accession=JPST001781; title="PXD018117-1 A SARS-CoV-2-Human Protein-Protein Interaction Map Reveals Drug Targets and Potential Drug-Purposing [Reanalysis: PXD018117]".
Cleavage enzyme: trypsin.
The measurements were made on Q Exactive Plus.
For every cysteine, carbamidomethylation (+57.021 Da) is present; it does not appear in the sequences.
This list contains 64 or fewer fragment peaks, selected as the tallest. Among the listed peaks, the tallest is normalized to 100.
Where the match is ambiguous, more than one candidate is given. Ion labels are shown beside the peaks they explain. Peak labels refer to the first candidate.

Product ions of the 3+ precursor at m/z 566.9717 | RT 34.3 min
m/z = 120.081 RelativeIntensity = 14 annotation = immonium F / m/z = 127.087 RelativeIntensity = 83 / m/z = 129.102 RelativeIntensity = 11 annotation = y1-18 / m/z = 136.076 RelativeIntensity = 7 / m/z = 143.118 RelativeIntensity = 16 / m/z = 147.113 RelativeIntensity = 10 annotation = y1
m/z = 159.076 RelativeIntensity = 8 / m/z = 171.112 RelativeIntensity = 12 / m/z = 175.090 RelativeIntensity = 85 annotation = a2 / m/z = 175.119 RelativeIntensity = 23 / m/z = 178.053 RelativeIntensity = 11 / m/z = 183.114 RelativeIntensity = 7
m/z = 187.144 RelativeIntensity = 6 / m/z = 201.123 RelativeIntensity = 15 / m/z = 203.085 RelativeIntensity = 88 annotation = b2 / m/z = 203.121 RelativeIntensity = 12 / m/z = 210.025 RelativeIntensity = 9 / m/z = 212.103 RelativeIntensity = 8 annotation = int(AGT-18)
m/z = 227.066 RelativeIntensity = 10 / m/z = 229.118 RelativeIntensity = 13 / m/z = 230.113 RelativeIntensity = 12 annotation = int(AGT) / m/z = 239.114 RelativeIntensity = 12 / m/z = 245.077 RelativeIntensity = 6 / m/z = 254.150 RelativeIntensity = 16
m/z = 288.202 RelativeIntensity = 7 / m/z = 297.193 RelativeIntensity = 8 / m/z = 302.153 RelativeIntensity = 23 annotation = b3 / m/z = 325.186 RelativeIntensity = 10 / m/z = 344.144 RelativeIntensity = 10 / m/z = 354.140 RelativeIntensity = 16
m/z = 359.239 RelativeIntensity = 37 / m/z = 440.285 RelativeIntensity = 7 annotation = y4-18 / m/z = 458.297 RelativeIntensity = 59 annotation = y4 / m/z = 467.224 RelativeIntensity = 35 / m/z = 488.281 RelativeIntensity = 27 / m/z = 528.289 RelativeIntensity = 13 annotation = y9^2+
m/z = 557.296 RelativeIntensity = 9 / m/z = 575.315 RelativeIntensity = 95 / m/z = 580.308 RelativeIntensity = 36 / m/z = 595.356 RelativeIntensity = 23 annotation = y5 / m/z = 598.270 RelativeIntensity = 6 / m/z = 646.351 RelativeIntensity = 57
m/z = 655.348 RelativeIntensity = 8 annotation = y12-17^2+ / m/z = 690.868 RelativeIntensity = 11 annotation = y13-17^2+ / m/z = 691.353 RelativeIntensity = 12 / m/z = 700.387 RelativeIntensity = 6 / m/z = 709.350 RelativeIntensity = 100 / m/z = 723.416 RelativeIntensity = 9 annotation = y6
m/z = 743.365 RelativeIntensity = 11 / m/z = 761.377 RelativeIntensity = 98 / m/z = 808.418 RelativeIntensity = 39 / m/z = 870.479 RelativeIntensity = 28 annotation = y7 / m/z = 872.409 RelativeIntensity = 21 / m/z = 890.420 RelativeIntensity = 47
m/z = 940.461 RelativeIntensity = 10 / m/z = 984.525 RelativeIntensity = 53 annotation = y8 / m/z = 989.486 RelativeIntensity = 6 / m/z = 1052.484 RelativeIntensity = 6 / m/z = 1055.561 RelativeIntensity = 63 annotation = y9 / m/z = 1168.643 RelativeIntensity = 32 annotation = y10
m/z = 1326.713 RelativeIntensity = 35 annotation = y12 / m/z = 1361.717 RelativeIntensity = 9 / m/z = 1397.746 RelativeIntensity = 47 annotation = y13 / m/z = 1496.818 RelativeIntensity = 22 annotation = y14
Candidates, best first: {"AMVAGTLANFQHPTLK": "99%"}
Mods: none | Precursor error: +0.6 ppm | Bond coverage: 11 of 15 | Precursor neutral mass: 1697.893 Da